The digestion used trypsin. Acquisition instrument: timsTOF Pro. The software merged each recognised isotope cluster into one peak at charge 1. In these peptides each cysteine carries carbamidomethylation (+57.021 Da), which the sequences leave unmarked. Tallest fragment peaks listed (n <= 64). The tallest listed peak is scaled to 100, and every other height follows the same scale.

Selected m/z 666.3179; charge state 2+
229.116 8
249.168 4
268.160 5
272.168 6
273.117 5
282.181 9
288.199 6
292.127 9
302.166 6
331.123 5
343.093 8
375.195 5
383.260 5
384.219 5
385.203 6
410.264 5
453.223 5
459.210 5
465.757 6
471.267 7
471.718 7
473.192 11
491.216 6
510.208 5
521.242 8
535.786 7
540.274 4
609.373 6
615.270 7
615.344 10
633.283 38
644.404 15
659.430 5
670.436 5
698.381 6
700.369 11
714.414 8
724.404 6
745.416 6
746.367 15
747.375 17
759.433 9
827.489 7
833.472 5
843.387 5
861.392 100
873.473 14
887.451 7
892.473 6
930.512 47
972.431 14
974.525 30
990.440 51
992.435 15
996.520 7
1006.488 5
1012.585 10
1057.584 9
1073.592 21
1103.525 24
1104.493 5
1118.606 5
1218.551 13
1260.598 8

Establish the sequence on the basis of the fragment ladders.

The neutral mass of the precursor (m/z 666.3179, 2+) is 1330.621 Da.

Series: y; read from: C-terminus; start: water plus a proton (19.018):
y? 375.195: +356.177 = a stretch of undetermined residues
y? 633.283: +258.088 = a gap consistent with E + E
y? 746.367: +113.084 = L/I
y? 861.392: +115.025 = D
y? 990.440: +129.048 = E
y? 1103.525: +113.085 = L/I
y? 1218.551: +115.026 = D
How far from the last y ion to MH+? 113.08 = L/I

The steps fix LDLEDL<gap 258.088><gap 356.177>, where a mass stands for residues that they leave open. I and L are not distinguished.

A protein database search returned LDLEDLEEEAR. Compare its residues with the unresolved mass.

EE accounts for the 258.088 gap (calc. 258.085).
EAR accounts for the 356.177 gap (calc. 356.181).
Calculated mass 1330.625 Da; observed 1330.621 Da.

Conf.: high, 99%
Fragment ions: 229.116 is b2 | 375.195 is y3 | 615.270 is y5-H2O | 633.283 is y5 | 746.367 is y6 | 843.387 is y7-H2O | 861.392 is y7 | 972.431 is y8-H2O | 990.440 is y8 | 1103.525 is y9 | 1218.551 is y10